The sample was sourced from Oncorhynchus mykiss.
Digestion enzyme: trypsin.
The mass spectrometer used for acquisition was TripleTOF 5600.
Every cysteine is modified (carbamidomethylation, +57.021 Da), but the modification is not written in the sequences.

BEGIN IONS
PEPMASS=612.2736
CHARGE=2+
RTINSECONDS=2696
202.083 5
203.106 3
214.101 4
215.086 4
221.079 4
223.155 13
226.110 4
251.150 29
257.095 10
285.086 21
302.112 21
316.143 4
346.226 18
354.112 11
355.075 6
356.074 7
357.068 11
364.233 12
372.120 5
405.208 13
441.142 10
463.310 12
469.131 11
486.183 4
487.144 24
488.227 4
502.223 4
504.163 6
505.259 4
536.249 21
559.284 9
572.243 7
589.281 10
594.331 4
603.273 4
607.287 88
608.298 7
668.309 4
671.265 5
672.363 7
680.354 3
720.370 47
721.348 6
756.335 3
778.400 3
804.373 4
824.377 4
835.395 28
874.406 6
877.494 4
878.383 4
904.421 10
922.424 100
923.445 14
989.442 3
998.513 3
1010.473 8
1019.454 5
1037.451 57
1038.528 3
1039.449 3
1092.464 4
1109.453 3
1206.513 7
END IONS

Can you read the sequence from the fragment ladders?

The precursor at m/z 612.2736 with charge 2+ has a neutral mass of 1222.533 Da.

y series, C-terminal residue first, counted from water plus a proton (19.018):
y ion 405.208: +386.190 = a gap of unknown composition
y ion 536.249: +131.041 = M
y ion 607.287: +71.038 = A
y ion 720.370: +113.083 = L/I
y ion 835.395: +115.025 = D
y ion 922.424: +87.029 = S
y ion 1037.451: +115.027 = D
Gap from the last y ion to MH+: 186.09 = W

Combined: WDSDLAM{386.190}. These steps give only the mass of each gap. L is written for L/I.

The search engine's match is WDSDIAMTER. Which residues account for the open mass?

- TER: calculated 386.191, observed 386.190
The peptide's calculated mass is 1222.529 Da.

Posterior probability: 99%
Peak identities:
y(8) 922.424
y(5) 607.287
y(9) 1037.451
y(6) 720.370
y(7) 835.395
b(2) 302.112
y(4) 536.249
y(3) 405.208
y(8)-H2O 904.421
y(5)-H2O 589.281
y(9)-H2O 1019.454
parent-H2O^2 603.273